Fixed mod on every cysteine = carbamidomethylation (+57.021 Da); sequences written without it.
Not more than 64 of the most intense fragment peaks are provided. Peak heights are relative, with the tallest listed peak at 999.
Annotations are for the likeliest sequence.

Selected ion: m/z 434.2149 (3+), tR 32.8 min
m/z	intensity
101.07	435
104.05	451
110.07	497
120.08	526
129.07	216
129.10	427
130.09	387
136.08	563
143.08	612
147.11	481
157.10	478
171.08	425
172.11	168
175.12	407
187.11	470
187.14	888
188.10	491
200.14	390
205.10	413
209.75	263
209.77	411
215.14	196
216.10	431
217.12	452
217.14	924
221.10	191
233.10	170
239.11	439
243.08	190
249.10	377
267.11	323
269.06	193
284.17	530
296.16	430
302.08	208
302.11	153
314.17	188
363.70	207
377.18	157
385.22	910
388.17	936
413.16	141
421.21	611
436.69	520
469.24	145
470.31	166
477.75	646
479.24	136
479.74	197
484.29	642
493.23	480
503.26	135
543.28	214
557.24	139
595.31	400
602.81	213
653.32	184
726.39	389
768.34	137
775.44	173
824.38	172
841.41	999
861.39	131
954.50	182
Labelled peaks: [(147.11, "y1"), (284.17, "y2"), (385.22, "y3"), (484.29, "y4"), (726.39, "y6"), (363.70, "y6^2"), (841.41, "y7"), (421.21, "y7^2"), (954.50, "y8"), (477.75, "y8^2"), (543.28, "y9^2"), (216.10, "b2"), (129.10, "y1-H2O"), (130.09, "y1-NH3"), (824.38, "y7-NH3"), (469.24, "y8-NH3^2"), (557.24, "b5-H2O"), (188.10, "a2"), (101.07, "immonium Q"), (104.05, "immonium M"), (110.07, "immonium H")]
Best candidate: NTMIDNQVTHK - secure
Monoisotopic mass: 1299.6241 Da; Precursor mass error: -1.0 ppm; Explained intensity: 39%; Cleavages seen: 8 of 10; Source protein: NADPH-dependent oxidoreductase (BSQ49_04890, A0A3S6QNQ9); Protein positions: 4-14; Taxon: Liquorilactobacillus hordei; Residues the ladder does not order: N1-T2, N6-Q7

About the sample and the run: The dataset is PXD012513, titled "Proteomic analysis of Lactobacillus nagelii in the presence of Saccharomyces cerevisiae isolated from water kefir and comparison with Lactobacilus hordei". Cleaved with trypsin. How were the spectra acquired? On Q Exactive HF, using HCD.